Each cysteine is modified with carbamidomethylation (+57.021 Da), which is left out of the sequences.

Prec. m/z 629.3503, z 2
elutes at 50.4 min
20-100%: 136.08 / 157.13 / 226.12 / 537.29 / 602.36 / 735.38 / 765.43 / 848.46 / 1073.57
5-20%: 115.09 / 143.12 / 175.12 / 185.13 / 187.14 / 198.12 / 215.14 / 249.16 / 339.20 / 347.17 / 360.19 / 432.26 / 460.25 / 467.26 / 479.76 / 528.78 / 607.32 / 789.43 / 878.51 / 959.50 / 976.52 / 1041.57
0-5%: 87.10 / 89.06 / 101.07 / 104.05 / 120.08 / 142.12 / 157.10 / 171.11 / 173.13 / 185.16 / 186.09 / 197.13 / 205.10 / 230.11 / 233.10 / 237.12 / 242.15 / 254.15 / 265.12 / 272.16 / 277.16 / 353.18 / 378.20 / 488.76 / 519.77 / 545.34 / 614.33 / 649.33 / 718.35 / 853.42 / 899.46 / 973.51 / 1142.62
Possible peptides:
* AIPQLQFLGDR, near certain, 99%
Mods: none
Calculated monoisotopic mass: 1256.6877 Da
Precursor error: -1.3 ppm
Cleavages seen: 8 of 10
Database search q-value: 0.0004
Protein: Slr0841 protein (slr0841, Q55426)
Organism: Synechocystis sp.
Peaks accounted for:
101.07 → imm(Q)
120.08 → imm(F)
143.12 → int. LG-CO
157.13 → a2
171.11 → int. LG
175.12 → y1
185.13 → b2
198.12 → int. PQ-CO
226.12 → int. PQ
242.15 → int. QL
339.20 → int. IPQ
347.17 → y3
460.25 → y4
467.26 → int. PQLQ
479.76 → y8-H2O 2+
488.76 → y8 2+
528.78 → y9-NH3 2+
537.29 → y9 2+
607.32 → y5
614.33 → int. PQLQF
718.35 → y6-NH3
735.38 → y6
848.46 → y7
959.50 → y8-NH3
976.52 → y8
1073.57 → y9

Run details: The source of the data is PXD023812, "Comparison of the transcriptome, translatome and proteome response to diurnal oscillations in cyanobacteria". Material from Synechocystis sp. PCC 6803 substr. GT-I was analysed. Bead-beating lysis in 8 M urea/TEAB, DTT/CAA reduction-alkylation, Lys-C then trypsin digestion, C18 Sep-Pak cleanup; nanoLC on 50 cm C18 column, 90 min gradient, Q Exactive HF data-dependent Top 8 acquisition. Sample conditions: strain: PCC 6803 substrain GT-I; material: cells; medium: BG-11; setting: turbidostat photobioreactor, artificial day-night light regime, 7% CO2. enzyme=trypsin. Data were collected with HCD fragmentation on Q Exactive HF.